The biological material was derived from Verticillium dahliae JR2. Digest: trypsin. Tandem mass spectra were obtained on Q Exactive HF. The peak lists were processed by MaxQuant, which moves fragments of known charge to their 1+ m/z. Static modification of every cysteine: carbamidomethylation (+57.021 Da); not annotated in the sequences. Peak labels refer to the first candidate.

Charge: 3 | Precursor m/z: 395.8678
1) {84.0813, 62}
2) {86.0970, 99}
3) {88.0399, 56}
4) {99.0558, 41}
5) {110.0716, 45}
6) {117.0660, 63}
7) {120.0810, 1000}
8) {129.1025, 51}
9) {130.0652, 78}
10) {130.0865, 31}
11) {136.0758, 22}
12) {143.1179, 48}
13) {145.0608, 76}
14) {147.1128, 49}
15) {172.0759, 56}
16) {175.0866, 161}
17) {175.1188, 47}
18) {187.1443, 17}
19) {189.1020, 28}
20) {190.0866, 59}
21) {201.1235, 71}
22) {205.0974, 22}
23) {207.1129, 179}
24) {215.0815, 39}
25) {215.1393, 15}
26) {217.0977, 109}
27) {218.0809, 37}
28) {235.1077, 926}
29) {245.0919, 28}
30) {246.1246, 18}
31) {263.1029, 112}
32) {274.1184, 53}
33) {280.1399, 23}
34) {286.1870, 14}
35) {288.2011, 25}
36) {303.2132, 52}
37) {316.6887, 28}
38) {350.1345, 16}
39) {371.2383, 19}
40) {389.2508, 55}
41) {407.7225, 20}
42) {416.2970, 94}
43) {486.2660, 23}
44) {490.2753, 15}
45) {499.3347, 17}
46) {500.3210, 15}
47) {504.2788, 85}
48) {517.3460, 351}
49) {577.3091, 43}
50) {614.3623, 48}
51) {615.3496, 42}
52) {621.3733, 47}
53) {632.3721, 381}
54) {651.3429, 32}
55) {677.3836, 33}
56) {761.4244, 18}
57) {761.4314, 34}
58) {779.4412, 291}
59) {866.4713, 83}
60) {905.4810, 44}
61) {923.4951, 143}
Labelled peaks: 147.1128 [y1], 303.2132 [y2], 416.2970 [y3], 517.3460 [y4], 632.3721 [y5], 316.6887 [y5++], 779.4412 [y6], 866.4713 [y7], 923.4951 [y8], 263.1029 [b2], 129.1025 [y1-H2O], 130.0865 [y1-NH3], 286.1870 [y2-NH3], 499.3347 [y4-H2O], 500.3210 [y4-NH3], 614.3623 [y5-H2O], 615.3496 [y5-NH3], 761.4314 [y6-H2O], 905.4810 [y8-H2O], 245.0919 [b2-H2O], 88.0399 [a1], 235.1077 [a2], 117.0660 [int GS-CO], 145.0608 [int GS], 187.1443 [int TL-CO], 205.0974 [int FG], 215.1393 [int TL], 350.1345 [int SFD], 371.2383 [int TLR], 486.2660 [int DTLR], 84.0813 [imm(K-NH3)], 86.0970 [imm(L/I)], 120.0810 [imm(F)]
Sequences that fit:
- DFGSFDTLRK - 0.99
Precursor error: -0.9 ppm
Intensity explained: 74%
Cleavages seen: 8 of 9
Order taken from the database: D1-F2